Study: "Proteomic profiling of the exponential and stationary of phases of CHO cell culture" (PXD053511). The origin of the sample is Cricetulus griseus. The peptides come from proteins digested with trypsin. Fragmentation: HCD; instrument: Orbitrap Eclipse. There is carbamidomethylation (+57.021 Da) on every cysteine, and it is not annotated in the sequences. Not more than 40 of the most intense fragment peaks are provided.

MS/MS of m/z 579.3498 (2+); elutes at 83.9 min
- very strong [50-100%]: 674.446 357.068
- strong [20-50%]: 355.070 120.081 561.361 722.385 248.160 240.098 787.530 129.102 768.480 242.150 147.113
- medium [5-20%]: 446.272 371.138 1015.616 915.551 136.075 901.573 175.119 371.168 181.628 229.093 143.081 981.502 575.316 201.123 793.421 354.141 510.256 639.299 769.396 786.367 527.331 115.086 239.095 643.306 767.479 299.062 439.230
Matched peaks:
mz,ion
115.086,a2
129.102,y1-H2O
143.081,b2
147.113,y1
240.098,b3-NH3
248.160,y2
354.141,b4-NH3
371.168,b4
561.361,y5
674.446,y6
787.530,y7
901.573,y8
1015.616,y9
Candidate peptides:
* AANNILSLLTK (0.99)
Modified residues: none
Molecular formula: C51H92N14O16
Theoretical neutral mass: 1156.6816 Da
Mass error: +3.0 ppm
Share of listed intensity explained: 39%
Backbone bonds with an ion: 7 of 10
Measured neutral mass: 1156.685 Da
Order taken from the database: S7-L9